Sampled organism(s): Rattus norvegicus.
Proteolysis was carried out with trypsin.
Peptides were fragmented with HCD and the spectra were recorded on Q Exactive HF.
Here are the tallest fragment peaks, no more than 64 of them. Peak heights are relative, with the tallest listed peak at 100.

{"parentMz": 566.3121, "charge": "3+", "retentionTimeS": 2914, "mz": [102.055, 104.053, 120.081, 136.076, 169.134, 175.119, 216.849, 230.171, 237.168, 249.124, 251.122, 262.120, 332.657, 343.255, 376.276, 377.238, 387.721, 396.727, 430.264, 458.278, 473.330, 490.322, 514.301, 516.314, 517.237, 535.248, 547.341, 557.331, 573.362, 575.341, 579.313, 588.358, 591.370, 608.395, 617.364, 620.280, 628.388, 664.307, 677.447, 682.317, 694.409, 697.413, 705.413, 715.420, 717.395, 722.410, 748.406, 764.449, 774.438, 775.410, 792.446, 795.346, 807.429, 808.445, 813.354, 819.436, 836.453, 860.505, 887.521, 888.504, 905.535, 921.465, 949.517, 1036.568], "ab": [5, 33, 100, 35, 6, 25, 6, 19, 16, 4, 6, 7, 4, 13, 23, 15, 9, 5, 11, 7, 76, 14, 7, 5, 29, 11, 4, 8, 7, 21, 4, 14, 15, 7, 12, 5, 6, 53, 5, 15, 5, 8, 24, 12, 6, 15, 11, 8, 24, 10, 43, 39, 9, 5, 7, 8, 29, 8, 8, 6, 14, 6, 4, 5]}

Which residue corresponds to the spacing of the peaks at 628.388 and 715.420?
gap=87.032; residue=serine (S); residue mass=87.032

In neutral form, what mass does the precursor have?
1695.914 Da, found by subtracting 1.00728 from the m/z and multiplying the difference by 3.

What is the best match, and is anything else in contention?
[TMT6plex]-DLIGSYAMTELVR - high

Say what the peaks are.
136.076 -> Imm-Y; 104.053 -> Imm-M; 175.119 -> y1; 230.171 -> cleaved tag; 617.364 -> y5; 715.420 -> b5; 748.406 -> y6; 819.436 -> y7; 697.413 -> b5-H2O; 458.278 -> b2; 628.388 -> b4; 102.055 -> Imm-E; 516.314 -> y4; 949.517 -> b7

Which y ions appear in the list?
y1, y4, y5, y6 and y7.

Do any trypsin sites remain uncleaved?
None were missed.

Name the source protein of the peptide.
Splicing regulator ARVCF (Arvcf, B4F7F3), residues 739 to 751 (not unique: other genes encoding it, 1).